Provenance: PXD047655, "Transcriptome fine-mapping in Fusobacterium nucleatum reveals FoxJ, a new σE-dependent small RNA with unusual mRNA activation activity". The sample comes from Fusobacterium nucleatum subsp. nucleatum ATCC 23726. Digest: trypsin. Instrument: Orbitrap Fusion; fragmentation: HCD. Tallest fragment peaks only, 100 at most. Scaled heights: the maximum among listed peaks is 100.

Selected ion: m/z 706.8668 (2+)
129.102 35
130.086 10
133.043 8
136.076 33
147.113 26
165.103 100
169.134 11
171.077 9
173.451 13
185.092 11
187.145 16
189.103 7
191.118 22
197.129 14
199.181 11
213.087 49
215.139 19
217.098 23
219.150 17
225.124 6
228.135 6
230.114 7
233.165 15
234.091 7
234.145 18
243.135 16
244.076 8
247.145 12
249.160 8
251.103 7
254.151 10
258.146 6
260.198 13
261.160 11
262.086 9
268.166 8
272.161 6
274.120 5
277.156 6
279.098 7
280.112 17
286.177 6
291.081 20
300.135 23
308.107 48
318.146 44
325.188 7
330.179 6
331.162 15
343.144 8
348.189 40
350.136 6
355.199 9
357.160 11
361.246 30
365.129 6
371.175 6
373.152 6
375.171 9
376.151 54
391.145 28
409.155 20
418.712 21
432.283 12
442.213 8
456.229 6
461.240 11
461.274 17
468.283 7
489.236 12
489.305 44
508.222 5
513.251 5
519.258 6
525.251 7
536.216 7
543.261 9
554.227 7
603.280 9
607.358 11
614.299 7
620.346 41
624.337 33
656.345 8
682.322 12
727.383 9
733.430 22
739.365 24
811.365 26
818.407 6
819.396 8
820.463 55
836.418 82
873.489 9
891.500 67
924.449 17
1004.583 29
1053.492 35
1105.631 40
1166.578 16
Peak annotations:
129.102: y1-H2O
130.086: y1-NH3
133.043: imm(C(cam))
147.113: y1
230.114: internal GAT
254.151: internal LAS-H2O
260.198: y2
268.166: internal TLA-H2O
272.161: internal LAS
280.112: a2
286.177: internal TLA
308.107: b2
357.160: internal C(cam)TL-H2O
361.246: y3
375.171: internal C(cam)TL
391.145: b3-H2O
409.155: b3
432.283: y4
489.305: y5
620.346: y6
733.430: y7
820.463: y8
873.489: y9-H2O
891.500: y9
1004.583: y10
1105.631: y11
Candidate sequences:
#1 FC(cam)TLASLMGATLK: confident
PTMs: carbamidomethylation on C2
Elemental formula: C62H105N15O18S2
Theoretical neutral mass: 1411.7203 Da
Bond coverage: 11 of 12
Protein match: Chaperonin HslO (hslO, D5RF94)
Residues: 43-55
Organism: Fusobacterium nucleatum
Observed mass: 1411.719 Da
Likely also present: KEGFGYELELIPDYLNSK, 3+, precursor 705.69. Ions: y2 234.145, b2 258.146, y3 348.189, y4 461.274, b5 519.258, y5 624.337, b6 682.322, y6 739.365, b7 811.365, y7 836.418, b8 924.449, b9 1053.492, b10 1166.578